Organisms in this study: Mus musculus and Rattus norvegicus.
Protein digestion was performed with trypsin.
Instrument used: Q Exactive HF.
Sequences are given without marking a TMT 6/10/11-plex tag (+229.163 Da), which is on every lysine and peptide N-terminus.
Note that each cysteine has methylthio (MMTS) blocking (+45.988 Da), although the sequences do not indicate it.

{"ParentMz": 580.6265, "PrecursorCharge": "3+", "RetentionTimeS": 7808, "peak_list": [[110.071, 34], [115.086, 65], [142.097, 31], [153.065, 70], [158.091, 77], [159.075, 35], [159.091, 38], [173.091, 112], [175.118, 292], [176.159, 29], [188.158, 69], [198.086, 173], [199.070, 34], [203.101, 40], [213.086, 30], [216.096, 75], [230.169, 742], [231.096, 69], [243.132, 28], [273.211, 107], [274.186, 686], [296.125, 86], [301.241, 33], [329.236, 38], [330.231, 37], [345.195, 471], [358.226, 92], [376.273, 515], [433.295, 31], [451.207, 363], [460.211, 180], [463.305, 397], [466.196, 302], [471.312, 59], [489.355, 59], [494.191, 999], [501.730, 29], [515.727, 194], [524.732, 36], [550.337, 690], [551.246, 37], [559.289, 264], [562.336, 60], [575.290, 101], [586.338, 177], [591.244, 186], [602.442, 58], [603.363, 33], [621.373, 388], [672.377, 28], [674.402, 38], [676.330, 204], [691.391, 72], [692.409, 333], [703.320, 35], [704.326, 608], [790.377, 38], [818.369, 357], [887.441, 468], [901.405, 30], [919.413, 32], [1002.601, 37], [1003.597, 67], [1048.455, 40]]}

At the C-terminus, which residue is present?
Lysine [K].

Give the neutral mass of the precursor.
From (m/z − 1.00728) × 3 we get 1738.858 Da.

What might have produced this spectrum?
DCPLNTEAASSK
Match confidence: 0.99

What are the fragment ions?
[(376.273, "y1 +K"), (463.305, "y2 +S"), (550.337, "y3 +S"), (621.373, "y4 +A"), (692.409, "y5 +A"), (345.195, "b1 +D"), (494.191, "b2 +C"), (591.244, "b3 +P"), (704.326, "b4 +L"), (818.369, "b5 +N"), (919.413, "b6 +T"), (1048.455, "b7 +E"), (603.363, "y4-H2O"), (674.402, "y5-H2O"), (901.405, "b6-H2O"), (466.196, "a2"), (676.330, "a4"), (790.377, "a5"), (159.075, "int AS"), (198.086, "int NT-H2O"), (203.101, "int TE-CO"), (213.086, "int TE-H2O"), (216.096, "int NT"), (231.096, "int TE"), (230.169, "cleaved tag")]